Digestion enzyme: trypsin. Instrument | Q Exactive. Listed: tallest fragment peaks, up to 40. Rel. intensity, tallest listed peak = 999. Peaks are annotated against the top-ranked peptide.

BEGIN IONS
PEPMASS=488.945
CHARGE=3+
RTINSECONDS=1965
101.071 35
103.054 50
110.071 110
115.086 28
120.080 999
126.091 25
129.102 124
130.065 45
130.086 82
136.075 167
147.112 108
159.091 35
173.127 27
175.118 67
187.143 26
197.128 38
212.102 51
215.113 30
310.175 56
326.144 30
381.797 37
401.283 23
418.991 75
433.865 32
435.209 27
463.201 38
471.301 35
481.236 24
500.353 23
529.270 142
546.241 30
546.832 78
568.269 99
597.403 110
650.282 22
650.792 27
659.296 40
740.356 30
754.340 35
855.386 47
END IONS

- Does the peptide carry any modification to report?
  Nope.

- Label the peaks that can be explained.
  y1 = 175.118, y3 = 401.283, y4 = 500.353, y5 = 597.403, b5 = 529.270, b7 = 740.356, b2-NH3^2 = 120.080, internal PV = 197.128, internal PN = 212.102, imm(Q) = 101.071

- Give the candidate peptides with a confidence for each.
  RVTGDPNQPVLLR (confidence 0.99)

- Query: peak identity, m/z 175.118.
  The signal at m/z 175.118 corresponds to y1, namely the last residue (R), charge 1+.

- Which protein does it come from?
  HTH luxR-type domain-containing protein (NITMOv2_3419, A0A0K2GFT1), residues 94 to 106.

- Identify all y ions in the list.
  y1, y3, y4 and y5.

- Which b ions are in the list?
  b5 and b7.